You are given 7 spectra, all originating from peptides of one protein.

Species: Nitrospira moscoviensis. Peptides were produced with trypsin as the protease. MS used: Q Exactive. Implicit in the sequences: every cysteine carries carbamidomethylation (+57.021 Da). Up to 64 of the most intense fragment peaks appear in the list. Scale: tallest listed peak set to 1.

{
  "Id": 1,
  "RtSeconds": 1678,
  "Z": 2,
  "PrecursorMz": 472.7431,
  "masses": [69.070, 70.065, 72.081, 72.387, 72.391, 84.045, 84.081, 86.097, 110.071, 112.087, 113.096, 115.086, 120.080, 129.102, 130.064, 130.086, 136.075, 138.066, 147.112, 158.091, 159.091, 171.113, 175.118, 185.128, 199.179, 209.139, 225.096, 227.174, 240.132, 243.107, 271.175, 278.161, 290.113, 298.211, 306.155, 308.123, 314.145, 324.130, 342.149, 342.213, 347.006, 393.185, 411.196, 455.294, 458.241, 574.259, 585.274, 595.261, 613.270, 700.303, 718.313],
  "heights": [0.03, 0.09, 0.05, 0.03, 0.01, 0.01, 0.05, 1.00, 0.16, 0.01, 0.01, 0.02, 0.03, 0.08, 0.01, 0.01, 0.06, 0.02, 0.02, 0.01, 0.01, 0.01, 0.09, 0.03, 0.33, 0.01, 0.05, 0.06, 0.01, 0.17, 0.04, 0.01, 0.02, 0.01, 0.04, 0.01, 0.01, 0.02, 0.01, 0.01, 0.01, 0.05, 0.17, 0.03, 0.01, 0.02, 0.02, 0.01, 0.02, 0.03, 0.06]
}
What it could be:
1. ILGSYPAHS - 99%
Fragment matches:
243.107	y2
314.145	y3
411.196	y4
574.259	y5
718.313	y7
227.174	b2
225.096	y2-H2O
393.185	y4-H2O
700.303	y7-H2O
199.179	a2
171.113	internal LG
290.113	internal GSY-H2O
306.155	internal PAH
308.123	internal GSY
70.065	imm P
86.097	imm L/I
110.071	imm H
136.075	imm Y

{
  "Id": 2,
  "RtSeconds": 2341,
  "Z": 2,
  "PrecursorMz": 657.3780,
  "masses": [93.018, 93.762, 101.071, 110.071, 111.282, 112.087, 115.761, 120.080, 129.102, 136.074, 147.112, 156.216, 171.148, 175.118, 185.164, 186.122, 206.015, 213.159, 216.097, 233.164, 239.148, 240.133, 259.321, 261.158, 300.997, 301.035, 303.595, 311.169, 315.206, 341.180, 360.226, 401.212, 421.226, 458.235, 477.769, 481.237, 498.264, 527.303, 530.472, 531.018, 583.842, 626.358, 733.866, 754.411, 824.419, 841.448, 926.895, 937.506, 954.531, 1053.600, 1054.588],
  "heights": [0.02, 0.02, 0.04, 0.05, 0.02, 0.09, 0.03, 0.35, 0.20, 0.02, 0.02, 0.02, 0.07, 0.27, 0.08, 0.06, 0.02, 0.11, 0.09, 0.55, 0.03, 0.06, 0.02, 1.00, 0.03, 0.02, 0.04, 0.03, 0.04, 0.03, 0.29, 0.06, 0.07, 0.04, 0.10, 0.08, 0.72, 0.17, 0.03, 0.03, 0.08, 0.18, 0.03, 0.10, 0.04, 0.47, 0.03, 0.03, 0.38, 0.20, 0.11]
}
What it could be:
1. FLVLSQKPPER - 99%
Fragment matches:
175.118	y1
401.212	y3
498.264	y4
626.358	y5
754.411	y6
841.448	y7
421.226	y7++
954.531	y8
477.769	y8++
1053.600	y9
527.303	y9++
583.842	y10++
261.158	b2
360.226	b3
481.237	y4-NH3
824.419	y7-NH3
937.506	y8-NH3
233.164	a2
185.164	internal LV-CO
213.159	internal LV
216.097	internal SQ
101.071	imm Q
112.087	imm R-NH3
120.080	imm F

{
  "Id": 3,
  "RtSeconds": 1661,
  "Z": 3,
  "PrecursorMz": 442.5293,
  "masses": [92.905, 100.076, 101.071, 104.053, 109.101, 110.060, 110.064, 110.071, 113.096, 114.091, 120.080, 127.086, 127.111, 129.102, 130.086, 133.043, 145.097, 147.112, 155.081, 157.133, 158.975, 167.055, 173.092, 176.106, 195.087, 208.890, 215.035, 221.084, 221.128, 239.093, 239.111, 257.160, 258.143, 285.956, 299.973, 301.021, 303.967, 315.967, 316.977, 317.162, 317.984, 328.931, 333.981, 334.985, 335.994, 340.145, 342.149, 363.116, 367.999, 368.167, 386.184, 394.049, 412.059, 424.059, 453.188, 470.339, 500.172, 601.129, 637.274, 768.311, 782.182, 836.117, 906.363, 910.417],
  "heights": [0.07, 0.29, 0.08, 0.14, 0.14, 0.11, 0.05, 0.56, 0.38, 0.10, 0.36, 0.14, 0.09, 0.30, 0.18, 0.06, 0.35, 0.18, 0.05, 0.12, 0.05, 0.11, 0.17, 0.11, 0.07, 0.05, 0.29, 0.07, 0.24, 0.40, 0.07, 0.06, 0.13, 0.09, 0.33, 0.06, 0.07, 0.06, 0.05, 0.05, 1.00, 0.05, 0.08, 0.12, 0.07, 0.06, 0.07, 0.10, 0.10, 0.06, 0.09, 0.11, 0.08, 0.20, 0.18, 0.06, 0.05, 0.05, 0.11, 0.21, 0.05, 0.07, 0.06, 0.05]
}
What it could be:
1. ATFTHMACMQK - 99%
Fragment matches:
147.112	y1
637.274	y5
768.311	y6
453.188	y7++
173.092	b2
129.102	y1-H2O
130.086	y1-NH3
257.160	y2-H2O
258.143	y2-NH3
155.081	b2-H2O
145.097	a2
500.172	internal HMAC
101.071	imm Q
104.053	imm M
110.071	imm H
120.080	imm F
133.043	imm C(cam)

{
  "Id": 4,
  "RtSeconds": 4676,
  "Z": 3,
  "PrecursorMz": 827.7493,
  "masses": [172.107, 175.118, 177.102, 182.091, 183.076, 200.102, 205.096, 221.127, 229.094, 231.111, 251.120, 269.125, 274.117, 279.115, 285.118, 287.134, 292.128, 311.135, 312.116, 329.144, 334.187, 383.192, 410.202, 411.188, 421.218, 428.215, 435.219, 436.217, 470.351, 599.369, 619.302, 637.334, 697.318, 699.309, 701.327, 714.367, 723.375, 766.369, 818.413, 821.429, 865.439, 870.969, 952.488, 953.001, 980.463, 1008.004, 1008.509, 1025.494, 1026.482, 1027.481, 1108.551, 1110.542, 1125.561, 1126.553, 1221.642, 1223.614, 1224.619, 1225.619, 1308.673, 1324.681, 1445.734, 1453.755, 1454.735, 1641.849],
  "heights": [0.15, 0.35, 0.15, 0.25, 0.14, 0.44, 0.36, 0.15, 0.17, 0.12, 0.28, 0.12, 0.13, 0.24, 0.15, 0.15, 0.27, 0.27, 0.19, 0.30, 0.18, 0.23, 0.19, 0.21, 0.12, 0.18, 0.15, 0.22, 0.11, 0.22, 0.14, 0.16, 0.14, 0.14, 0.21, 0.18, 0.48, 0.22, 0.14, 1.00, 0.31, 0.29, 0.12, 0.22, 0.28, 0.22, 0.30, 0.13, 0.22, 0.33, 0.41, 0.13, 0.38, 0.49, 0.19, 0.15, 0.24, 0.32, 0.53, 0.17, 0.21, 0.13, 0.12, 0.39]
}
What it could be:
1. FGSSAQYVPVHSIKDVFSEVER - 99%
Fragment matches:
175.118	y1
619.302	y5
766.369	y6
865.439	y7
980.463	y8
1108.551	y9
1221.642	y10
1308.673	y11
1445.734	y12
723.375	y12++
1641.849	y14
821.429	y14++
870.969	y15++
952.488	y16++
205.096	b2
292.128	b3
287.134	y2-NH3
714.367	y12-H2O++
1008.004	y17-NH3++
274.117	b3-H2O
177.102	a2
172.107	internal AQ-CO
200.102	internal AQ
334.187	internal PVH
421.218	internal PVHS
1008.509	y17-NH3++ M+1

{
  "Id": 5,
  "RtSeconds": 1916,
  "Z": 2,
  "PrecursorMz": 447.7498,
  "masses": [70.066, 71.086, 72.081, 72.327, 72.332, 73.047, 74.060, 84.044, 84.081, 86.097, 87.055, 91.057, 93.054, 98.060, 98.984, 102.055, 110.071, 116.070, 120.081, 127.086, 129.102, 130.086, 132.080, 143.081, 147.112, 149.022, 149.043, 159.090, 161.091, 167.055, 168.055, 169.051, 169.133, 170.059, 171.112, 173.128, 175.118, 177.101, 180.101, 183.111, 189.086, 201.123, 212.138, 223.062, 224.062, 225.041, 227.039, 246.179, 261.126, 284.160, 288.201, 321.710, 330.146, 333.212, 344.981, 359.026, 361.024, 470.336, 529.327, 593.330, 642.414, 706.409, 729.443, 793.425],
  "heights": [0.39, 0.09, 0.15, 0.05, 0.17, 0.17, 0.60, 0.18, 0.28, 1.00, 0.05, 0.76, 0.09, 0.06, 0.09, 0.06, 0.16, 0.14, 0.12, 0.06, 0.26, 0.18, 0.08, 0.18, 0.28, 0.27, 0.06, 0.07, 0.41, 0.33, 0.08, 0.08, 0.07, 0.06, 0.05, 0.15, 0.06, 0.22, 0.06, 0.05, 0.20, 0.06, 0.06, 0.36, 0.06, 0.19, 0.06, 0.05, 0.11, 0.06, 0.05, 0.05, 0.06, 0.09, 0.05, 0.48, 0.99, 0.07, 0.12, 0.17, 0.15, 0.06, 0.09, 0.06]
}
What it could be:
1. TSLM(+15.99)LSVK - 99%
Fragment matches:
147.112	y1
246.179	y2
333.212	y3
593.330	y5
706.409	y6
189.086	b2
129.102	y1-H2O
130.086	y1-NH3
529.327	y5-CH4SO
642.414	y6-CH4SO
729.443	y7-CH4SO
284.160	b3-H2O
74.060	a1
161.091	a2
72.081	imm V
84.081	imm K-NH3
86.097	imm L/I

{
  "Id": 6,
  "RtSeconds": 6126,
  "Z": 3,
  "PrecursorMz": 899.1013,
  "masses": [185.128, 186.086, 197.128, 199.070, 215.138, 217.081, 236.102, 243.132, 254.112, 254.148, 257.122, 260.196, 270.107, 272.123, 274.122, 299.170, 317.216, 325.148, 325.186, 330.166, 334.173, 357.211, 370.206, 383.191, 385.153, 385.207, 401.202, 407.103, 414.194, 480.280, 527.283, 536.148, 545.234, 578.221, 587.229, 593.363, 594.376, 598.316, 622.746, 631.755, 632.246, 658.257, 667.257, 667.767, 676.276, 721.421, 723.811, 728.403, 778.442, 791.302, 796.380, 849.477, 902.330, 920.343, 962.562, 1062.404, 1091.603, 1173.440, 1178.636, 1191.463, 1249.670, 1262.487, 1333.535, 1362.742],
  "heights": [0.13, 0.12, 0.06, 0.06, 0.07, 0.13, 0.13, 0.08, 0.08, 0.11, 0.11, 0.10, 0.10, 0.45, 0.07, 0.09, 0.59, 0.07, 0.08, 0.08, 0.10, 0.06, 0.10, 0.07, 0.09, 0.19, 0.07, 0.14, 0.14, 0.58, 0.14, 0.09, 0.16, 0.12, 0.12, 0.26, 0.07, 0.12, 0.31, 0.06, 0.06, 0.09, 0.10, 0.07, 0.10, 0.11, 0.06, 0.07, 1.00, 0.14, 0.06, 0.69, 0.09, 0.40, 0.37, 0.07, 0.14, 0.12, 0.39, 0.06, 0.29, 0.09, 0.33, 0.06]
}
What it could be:
1. AAELCMDEPSSAAIASELAGQLYGLK - 99%
Fragment matches:
260.196	y2
317.216	y3
480.280	y4
593.363	y5
721.421	y6
778.442	y7
849.477	y8
962.562	y9
1091.603	y10
1178.636	y11
1249.670	y12
272.123	b3
385.207	b4
545.234	b5
676.276	b6
791.302	b7
920.343	b8
1191.463	b11
1262.487	b12
1333.535	b13
254.112	b3-H2O
902.330	b8-H2O
1173.440	b11-H2O
357.211	a4
185.128	internal AI
186.086	internal GQ
199.070	internal SE-H2O
215.138	internal EL-CO
217.081	internal SE
243.132	internal EL
257.122	internal AGQ
274.122	internal LC
299.170	internal GQL
330.166	internal SEL
334.173	internal LYG
370.206	internal LAGQ
401.202	internal IASE
407.103	internal CMD
414.194	internal PSSAA
527.283	internal PSSAAI
536.148	internal CMDE

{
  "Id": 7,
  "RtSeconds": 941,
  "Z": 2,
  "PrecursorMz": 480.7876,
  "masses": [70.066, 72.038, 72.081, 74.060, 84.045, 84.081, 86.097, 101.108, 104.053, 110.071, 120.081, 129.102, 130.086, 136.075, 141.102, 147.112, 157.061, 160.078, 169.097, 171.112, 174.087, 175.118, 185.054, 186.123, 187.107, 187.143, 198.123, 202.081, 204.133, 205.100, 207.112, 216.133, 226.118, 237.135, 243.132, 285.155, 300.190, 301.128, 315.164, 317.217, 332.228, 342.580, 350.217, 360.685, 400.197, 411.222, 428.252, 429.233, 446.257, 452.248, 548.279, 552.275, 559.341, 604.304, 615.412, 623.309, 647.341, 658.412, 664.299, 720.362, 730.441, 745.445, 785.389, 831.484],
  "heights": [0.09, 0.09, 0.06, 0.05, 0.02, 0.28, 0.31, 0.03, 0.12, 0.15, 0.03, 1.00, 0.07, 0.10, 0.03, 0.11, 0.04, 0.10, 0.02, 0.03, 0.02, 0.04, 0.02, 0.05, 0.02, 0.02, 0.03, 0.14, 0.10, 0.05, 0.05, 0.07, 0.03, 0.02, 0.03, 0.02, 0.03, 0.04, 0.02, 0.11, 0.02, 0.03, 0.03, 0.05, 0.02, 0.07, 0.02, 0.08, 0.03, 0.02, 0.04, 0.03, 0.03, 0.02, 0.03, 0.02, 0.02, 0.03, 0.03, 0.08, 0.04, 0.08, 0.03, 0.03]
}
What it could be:
1. SKSVIEIGK - 99%
Fragment matches:
147.112	y1
204.133	y2
317.217	y3
446.257	y4
559.341	y5
658.412	y6
745.445	y7
216.133	b2
129.102	y1-H2O
130.086	y1-NH3
186.123	y2-H2O
187.107	y2-NH3
300.190	y3-NH3
428.252	y4-H2O
429.233	y4-NH3
198.123	b2-H2O
285.155	b3-H2O
72.081	imm V
84.045	imm E-H2O
84.081	imm K-NH3
86.097	imm L/I
101.108	imm K

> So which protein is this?
Bifunctional chorismate mutase/prephenate dehydratase (pheA, A0A0K2G777).

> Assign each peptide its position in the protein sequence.
SKSVIEIGK (27-35), ATFTHMACMQK (99-109), FGSSAQYVPVHSIKDVFSEVER (110-131), AAELCMDEPSSAAIASELAGQLYGLK (220-245), FLVLSQKPPER (261-271), TSLMLSVK (277-284), ILGSYPAHS (350-358).

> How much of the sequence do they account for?
Coverage 27% (96/358 residues).